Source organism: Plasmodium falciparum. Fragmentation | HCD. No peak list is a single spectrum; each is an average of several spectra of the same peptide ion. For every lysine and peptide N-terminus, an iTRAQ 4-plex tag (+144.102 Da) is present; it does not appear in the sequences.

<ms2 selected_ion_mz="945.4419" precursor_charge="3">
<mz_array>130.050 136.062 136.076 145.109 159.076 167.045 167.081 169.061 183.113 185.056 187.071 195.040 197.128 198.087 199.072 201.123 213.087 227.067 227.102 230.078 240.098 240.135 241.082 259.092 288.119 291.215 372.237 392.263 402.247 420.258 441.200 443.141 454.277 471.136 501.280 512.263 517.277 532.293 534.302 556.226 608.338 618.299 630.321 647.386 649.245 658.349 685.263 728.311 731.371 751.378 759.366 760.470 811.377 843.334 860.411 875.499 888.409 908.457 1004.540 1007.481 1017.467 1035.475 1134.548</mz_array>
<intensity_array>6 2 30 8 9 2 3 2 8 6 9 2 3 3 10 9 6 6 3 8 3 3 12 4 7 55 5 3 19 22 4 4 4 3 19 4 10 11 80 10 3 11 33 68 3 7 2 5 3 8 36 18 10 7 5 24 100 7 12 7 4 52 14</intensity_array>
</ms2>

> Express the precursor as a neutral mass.
The calculation (m/z − 1.00728) × 3 returns 2833.304 Da.

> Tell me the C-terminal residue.
K (lysine).

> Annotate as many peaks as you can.
291.215 y1, 420.258 y2, 534.302 y3, 647.386 y4, 760.470 y5, 875.499 y6, 1004.540 y7, 372.237 b2, 501.280 b3, 630.321 b4, 759.366 b5, 888.409 b6, 1035.475 b7, 1134.548 b8, 402.247 y2-H2O, 517.277 y3-NH3, 658.349 y10-H3PO4^2+, 751.378 y12-H3PO4^2+, 1017.467 b7-H2O, 731.371 a5, 860.411 a6, 1007.481 a7, 159.076 internal-TG, 169.061 internal-GE-H2O, 183.113 internal-VT-H2O, 187.071 internal-GE, 201.123 internal-VT, 241.082 internal-EE-H2O, 259.092 internal-EE, 288.119 internal-TGE, 145.109 whole tag

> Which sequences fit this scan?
{"VQEEEEFVTGELS(+79.97)EEDIINEK": "95%"}